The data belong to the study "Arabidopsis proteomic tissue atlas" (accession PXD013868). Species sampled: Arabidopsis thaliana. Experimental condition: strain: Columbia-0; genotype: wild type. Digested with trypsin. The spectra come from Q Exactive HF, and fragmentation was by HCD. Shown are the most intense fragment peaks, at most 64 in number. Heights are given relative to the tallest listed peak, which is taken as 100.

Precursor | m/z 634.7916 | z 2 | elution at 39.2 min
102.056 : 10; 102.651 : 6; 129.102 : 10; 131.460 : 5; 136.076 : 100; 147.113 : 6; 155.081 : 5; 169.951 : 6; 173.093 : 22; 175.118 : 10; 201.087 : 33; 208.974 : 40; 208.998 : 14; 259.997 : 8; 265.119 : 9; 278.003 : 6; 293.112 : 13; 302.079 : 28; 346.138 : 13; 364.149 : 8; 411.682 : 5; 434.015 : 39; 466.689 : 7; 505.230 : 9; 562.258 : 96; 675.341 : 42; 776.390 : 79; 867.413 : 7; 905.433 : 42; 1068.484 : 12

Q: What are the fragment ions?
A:
m/z 136.076: Imm-Y
m/z 562.258: y5
m/z 776.390: y7
m/z 675.341: y6
m/z 905.433: y8
m/z 201.087: b2
m/z 173.093: a2
m/z 346.138: b3-H2O
m/z 293.112: internal YE
m/z 1068.484: y9
m/z 175.118: y1
m/z 102.056: a1
m/z 265.119: internal YE-CO
m/z 505.230: y4
m/z 364.149: b3

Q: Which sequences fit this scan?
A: EAYETLGNSER
Assignment confidence: firm

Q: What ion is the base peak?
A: The peak at m/z 136.076 belongs to Imm-Y, i.e. the immonium ion of tyrosine.